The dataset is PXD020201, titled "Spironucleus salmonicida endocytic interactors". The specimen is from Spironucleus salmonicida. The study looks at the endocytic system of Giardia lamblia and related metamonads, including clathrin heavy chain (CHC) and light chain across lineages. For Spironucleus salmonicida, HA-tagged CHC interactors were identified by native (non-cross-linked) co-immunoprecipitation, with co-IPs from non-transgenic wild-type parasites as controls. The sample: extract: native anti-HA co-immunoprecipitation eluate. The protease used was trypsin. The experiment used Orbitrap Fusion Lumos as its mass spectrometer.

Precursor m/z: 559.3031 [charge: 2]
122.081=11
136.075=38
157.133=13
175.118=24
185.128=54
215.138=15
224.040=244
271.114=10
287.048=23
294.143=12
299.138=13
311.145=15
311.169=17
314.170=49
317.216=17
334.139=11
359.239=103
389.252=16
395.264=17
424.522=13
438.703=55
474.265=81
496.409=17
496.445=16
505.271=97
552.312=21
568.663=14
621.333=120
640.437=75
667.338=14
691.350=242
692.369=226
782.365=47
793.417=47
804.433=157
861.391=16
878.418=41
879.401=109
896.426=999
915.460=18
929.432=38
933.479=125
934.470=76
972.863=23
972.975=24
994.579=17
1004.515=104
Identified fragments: 175.118 -> y1 +R | 505.271 -> y4 +TQT | 691.350 -> y5 +W | 804.433 -> y6 +I | 933.479 -> y7 +E | 1004.515 -> y8 +A | 185.128 -> b2 +IA | 314.170 -> b3 +E | 915.460 -> y7-H2O | 157.133 -> a2
Proposed peptide: IAEIWTQTR (99%)
Mods: none | Molecular formula: C50H80N14O15 | Error: -1.0 ppm | Cleavages seen: 6 of 8 | Residues the ladder does not order: T6-T8
Probably co-isolated: TSFDDYITR [z=2] - 389.252 -> y3 | 552.312 -> y4 | 667.338 -> y5 | 782.365 -> y6 | 929.432 -> y7